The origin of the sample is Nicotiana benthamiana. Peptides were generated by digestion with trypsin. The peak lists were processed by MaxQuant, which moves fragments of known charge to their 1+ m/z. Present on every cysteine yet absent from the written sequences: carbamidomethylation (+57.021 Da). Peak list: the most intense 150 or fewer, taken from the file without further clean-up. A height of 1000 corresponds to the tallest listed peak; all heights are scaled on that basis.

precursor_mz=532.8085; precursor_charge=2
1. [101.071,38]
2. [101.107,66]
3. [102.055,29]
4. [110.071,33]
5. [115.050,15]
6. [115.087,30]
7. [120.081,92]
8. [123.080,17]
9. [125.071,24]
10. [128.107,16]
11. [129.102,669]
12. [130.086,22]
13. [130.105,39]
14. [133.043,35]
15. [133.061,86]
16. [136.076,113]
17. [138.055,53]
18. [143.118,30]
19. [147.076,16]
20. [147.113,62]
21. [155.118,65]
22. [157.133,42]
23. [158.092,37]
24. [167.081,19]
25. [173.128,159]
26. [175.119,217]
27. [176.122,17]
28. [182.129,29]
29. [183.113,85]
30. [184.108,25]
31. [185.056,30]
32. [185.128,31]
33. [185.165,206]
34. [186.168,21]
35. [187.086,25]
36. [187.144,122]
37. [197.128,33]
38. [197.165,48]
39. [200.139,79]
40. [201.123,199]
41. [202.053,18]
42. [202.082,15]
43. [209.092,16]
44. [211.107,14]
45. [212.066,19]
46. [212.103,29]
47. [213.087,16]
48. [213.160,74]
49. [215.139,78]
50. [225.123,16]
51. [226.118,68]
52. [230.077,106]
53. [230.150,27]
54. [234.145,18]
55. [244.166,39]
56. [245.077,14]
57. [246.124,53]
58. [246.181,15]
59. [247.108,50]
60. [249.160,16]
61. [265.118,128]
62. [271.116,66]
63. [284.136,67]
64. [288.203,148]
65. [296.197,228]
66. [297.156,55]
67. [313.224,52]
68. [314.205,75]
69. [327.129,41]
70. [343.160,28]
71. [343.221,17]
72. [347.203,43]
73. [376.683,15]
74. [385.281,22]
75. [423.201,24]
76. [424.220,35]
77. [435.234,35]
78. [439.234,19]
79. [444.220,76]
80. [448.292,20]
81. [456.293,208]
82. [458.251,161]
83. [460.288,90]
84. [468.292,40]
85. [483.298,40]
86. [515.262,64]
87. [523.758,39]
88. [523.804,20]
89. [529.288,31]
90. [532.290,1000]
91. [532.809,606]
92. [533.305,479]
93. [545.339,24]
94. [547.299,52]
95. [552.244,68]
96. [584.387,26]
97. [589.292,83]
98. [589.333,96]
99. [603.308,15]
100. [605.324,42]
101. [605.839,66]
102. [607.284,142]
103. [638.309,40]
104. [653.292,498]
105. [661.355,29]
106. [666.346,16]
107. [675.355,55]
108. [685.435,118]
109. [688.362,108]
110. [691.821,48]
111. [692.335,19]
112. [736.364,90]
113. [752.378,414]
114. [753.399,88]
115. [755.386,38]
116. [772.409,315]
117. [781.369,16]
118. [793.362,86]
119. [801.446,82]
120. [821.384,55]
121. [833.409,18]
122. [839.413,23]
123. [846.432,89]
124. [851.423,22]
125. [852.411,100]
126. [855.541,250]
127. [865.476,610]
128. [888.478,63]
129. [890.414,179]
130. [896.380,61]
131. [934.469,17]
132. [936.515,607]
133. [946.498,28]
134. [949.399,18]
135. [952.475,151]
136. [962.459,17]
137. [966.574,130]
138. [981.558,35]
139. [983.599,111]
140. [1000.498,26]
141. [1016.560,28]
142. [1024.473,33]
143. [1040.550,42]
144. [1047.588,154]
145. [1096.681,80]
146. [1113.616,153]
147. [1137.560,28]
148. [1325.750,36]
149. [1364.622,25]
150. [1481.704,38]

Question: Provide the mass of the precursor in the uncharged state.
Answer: Using (m/z − 1.00728) × 2, the mass is 1063.602 Da.

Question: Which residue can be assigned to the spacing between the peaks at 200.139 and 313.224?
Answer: The observed gap, 113.085, agrees with the residue mass of leucine or isoleucine (L/I), 113.084.

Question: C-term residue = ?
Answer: Arginine (R)

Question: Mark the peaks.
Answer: {"175.119": "y1 +R", "347.203": "y3 +AT", "460.288": "y4 +I", "589.333": "y5 +E", "865.476": "y7 +LY", "936.515": "y8 +A", "200.139": "b2 +KA", "313.224": "b3 +L", "605.324": "b5 +YE", "158.092": "y1-NH3", "182.129": "b2-H2O", "183.113": "b2-NH3", "296.197": "b3-NH3", "101.107": "a1", "523.804": "p-H2O²⁺", "532.809": "p²⁺", "102.055": "E immonium", "136.076": "Y immonium", "176.122": "y1 iso1"}

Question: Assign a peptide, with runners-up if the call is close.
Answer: KALYEIATR
Reliability: 99%

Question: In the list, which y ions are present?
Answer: y1, y3, y4, y5, y7 and y8.

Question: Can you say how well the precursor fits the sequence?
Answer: The calculated value is m/z 532.8086, and the resulting error is -0.1 ppm.